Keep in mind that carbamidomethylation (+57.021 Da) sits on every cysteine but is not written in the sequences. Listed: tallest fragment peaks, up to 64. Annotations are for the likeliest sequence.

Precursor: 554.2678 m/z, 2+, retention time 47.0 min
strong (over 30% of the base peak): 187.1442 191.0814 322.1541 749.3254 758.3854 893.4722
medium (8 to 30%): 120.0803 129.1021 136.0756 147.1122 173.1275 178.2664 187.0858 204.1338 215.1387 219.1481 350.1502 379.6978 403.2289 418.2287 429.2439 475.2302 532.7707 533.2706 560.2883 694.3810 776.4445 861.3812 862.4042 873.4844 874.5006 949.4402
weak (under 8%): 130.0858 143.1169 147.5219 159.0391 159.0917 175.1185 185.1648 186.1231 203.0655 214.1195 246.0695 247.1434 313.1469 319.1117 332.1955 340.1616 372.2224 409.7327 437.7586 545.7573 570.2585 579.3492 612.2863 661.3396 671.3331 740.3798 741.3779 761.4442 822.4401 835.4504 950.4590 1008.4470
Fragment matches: 147.1122 [y1 +K]; 372.2224 [y3 +PQ]; 429.2439 [y4 +G]; 560.2883 [y5 +M]; 661.3396 [y6 +T]; 758.3854 [y7 +P]; 379.6978 [y7^2]; 350.1502 [b2 +YW]; 129.1021 [y1-18]; 130.0858 [y1-17]; 740.3798 [y7-18]; 322.1541 [a2]; 545.7573 [precursor-17^2]; 136.0756 [imm(Y)]; 159.0917 [imm(W)]
Possible identities: {"YWPTMGPQK": 0.99}
PTMs: none; Elemental formula: C52H74N12O13S; Monoisotopic mass: 1106.5219 Da; Matched intensity: 35%; Bonds covered: 6 of 8; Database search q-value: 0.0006; Observed mass: 1106.521 Da
Probable co-eluting peptide: TIAQDYGVLK (2+), giving 215.1387 [b2]; 579.3492 [y5]; 694.3810 [y6]; 822.4401 [y7]; 893.4722 [y8]

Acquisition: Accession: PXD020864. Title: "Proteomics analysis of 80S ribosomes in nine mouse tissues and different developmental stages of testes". This sample is of Mus musculus origin. The sample: material: kidney; time: adult; extract: 80S ribosome (monosome) proteins. Protease: trypsin. Run on Orbitrap Fusion Lumos, fragmented with HCD.